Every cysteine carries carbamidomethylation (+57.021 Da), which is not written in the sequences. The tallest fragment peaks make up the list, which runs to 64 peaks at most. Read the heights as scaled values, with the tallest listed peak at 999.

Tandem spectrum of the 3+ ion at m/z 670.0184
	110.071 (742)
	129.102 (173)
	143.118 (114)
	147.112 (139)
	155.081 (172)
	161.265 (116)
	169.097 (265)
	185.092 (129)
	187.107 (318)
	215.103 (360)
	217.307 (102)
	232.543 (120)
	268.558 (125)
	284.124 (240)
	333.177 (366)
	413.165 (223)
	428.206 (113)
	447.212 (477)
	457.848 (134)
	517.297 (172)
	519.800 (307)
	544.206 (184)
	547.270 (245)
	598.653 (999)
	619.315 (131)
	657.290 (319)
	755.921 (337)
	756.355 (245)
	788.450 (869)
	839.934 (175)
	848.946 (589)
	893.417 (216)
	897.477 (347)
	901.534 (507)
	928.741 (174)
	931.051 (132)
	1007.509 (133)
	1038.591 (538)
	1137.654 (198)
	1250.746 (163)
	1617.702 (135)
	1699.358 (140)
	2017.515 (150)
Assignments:
y1	147.112
y3	333.177
y5	517.297
y8	788.450
y9	901.534
y10	1038.591
y10(2+)	519.800
y11	1137.654
y12	1250.746
y14(2+)	755.921
y16(2+)	848.946
y17(2+)	897.477
y17(3+)	598.653
b2	215.103
y1-H2O	129.102
y16-H2O(2+)	839.934
a2	187.107
internal PG	155.081
internal PGE	284.124
internal PGEE	413.165
internal PGEEM	544.206
internal PGEEML	657.290
H immonium	110.071
First choice: VDPGEEMLVHISLAALGEK [0.99]
PTMs: none
Elemental formula: C88H146N22O29S
Mass error: -0.7 ppm
Explained intensity: 71%
Cleavages seen: 11 of 18
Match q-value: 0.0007
Protein: C2H2-type domain-containing protein (HID58_039819, A0ABQ8BT60)
Species: Brassica napus
Measured neutral mass: 2007.033 Da

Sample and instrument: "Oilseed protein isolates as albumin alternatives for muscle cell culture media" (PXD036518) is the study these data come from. The protease used was trypsin. For these measurements the instrument was Orbitrap Exploris 480 and fragmentation was done by HCD.